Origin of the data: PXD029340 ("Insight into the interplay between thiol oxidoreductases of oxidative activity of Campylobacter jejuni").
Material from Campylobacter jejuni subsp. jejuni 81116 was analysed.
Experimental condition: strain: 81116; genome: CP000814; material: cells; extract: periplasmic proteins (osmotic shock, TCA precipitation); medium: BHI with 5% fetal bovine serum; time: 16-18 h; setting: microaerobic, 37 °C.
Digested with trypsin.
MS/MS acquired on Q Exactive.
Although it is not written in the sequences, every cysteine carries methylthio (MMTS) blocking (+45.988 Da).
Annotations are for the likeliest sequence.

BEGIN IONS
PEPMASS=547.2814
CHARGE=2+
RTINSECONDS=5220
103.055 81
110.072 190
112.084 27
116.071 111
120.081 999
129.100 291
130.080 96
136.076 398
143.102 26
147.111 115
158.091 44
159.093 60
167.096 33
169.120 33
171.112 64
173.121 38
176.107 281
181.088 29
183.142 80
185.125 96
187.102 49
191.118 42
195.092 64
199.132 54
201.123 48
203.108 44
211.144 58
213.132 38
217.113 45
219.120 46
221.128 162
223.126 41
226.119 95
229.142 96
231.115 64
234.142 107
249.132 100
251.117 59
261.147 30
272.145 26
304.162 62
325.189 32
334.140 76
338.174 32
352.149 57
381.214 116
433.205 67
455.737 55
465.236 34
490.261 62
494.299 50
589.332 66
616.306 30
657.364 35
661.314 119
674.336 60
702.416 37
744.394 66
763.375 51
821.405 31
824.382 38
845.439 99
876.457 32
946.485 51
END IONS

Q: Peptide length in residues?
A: 9 residues.

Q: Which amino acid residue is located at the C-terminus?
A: Lysine [K].

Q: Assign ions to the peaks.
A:
mz,ion
147.111,y1 +K
234.142,y2 +S
381.214,y3 +F
494.299,y4 +L
657.364,y5 +Y
744.394,y6 +S
845.439,y7 +T
946.485,y8 +T
465.236,y8-NH3^2
231.115,b2-H2O
221.128,a2
334.140,int. TSY-H2O
352.149,int. TSY
120.081,immonium F
136.076,immonium Y

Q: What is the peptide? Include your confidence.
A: FTTSYLFSK
Est. probability: 99%

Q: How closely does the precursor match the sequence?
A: theoretical_mz=547.2819; error=-0.8 ppm.

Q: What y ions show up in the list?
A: y1, y2, y3, y4, y5, y6, y7 and y8.

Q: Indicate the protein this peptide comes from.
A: DUF2860 domain-containing protein (FDR90_01735, A0A5T1M9P4), residues 157 to 165; number of other genes with the same peptide: 32.